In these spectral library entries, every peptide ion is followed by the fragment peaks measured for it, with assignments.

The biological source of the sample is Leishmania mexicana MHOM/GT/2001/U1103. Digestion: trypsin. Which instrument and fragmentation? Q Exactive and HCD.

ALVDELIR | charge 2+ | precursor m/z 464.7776
<pre>
(185.129;311) <b2>
(185.164;77) <LV-CO internal>
(187.108;38) <VD-CO internal>
(199.180;24) <LI-CO internal>
(213.160;19) <LV internal>
(215.103;93) <VD internal>
(215.139;23) <EL-CO internal>
(217.082;21) <DE-CO internal>
(217.137;25)
(227.175;29) <LI internal>
(239.175;10)
(243.134;31) <EL internal>
(245.077;141) <DE internal>
(271.176;135) <y2-NH3>
(288.203;65) <y2>
(344.145;150) <VDE internal>
(358.161;136) <DEL internal>
(384.261;44) <y3-NH3>
(401.286;203) <y3>
(411.223;19)
(429.238;18)
(457.230;73) <LVDE internal>
(471.246;33) <DELI internal>
(512.319;42) <y4-H2O>
(513.307;27) <y4-NH3>
(530.329;614) <y4>
(627.346;24) <y5-H2O>
(628.334;43) <y5-NH3>
(645.356;881) <y5>
(685.313;37)
(726.408;11) <y6-H2O>
(727.409;21)
(744.425;999) <y6>
(744.565;12)
(816.359;20)
(857.511;33) <y7>
</pre>
How sure: 99%

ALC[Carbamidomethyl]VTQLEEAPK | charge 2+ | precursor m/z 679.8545
<pre>
(183.113;215)
(183.150;25)
(185.056;43)
(185.128;251) <b2>
(186.124;62)
(195.077;35)
(197.127;29)
(200.139;52)
(201.123;34)
(210.875;29)
(211.108;177)
(212.102;71)
(214.118;125)
(215.084;130)
(216.099;35)
(219.078;32)
(226.155;61) <y2-H2O>
(228.134;999)
(230.114;215)
(232.111;844)
(235.144;36)
(241.081;31)
(243.134;59)
(244.094;49)
(244.165;874) <y2>
(246.127;34)
(254.149;427)
(259.092;32)
(260.106;220)
(274.122;52)
(276.167;39)
(282.181;156)
(283.143;61)
(289.163;32)
(311.138;37)
(311.172;53)
(315.201;338) <y3>
(317.163;34) <a3>
(324.910;30)
(327.203;185)
(330.126;54)
(343.144;162) <C[Carbamidomethyl]VT-H2O internal>
(343.197;143) <TQL internal>
(345.159;492) <b3>
(353.219;53)
(361.154;170) <C[Carbamidomethyl]VT internal>
(372.175;143) <LEE internal>
(373.187;56) <LC[Carbamidomethyl]V internal>
(373.293;32)
(390.207;50)
(426.237;70) <y4-H2O>
(442.266;34) <VTQL internal>
(444.243;247) <y4>
(454.227;35)
(472.240;74) <TQLE internal>
(477.242;182)
(482.153;34)
(489.213;51) <C[Carbamidomethyl]VTQ internal>
(500.234;61) <QLEE internal>
(505.276;54)
(506.281;139)
(522.857;41)
(573.289;314) <y5>
(601.280;51)
(606.283;454)
(654.310;67)
(686.370;264) <y6>
(721.308;255)
(797.403;163) <y7-NH3>
(814.427;200) <y7>
(868.377;576)
(915.477;790)
(1014.555;260) <y9>
(1031.446;465)
(1032.452;507)
(1043.571;50)
(1047.414;41)
(1130.512;219)
(1174.578;73) <y10>
(1399.635;44)
</pre>
How sure: 99%